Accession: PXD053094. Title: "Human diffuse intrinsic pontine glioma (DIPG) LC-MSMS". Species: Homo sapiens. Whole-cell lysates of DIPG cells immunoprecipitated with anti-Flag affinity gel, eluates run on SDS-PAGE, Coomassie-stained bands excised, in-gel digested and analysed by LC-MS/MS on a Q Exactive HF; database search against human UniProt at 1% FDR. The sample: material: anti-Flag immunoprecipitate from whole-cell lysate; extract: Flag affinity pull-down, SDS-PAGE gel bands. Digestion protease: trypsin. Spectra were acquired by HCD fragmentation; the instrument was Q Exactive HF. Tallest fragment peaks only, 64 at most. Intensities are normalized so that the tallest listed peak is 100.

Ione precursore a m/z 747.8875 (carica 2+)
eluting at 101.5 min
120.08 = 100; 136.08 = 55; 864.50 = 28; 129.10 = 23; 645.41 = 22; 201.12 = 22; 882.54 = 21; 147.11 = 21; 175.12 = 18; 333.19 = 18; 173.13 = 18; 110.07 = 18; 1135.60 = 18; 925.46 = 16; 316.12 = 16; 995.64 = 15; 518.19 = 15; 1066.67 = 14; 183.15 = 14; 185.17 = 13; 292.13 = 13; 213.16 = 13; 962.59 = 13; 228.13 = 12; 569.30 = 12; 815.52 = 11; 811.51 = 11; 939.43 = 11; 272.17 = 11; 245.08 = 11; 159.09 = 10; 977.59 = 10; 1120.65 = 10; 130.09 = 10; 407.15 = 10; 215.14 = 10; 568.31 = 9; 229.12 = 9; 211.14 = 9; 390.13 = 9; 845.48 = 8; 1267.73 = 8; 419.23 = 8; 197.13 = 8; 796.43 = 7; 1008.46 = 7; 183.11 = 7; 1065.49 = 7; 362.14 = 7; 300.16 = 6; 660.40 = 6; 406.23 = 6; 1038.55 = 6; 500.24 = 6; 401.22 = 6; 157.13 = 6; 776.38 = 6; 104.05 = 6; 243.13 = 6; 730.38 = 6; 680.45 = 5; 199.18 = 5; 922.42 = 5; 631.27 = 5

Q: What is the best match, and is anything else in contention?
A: [-17.0265]-QDYQLGFTLIWK
Conf.: high, 99%

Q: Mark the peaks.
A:
imm(F)	120.08
y1-H2O	129.10
y1-NH3	130.09
imm(Y)	136.08
y1	147.11
imm(W)	159.09
y2	333.19
a3	362.14
b3	390.13
int(DYQ)	407.15
int(LGFT)	419.23
b4	518.19
b5	631.27
y5	660.40
y7	864.50
y8	977.59

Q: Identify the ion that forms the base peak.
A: The signal at m/z 120.08 is annotated imm(F): the immonium ion of phenylalanine.

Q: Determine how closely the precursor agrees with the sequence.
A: Expected m/z 747.8850; deviation +3.3 ppm.

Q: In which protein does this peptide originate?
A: Aminoacyl tRNA synthase complex-interacting multifunctional protein 2 (AIMP2, Q13155), residues 179 to 190.

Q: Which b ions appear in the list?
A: b3, b4 and b5.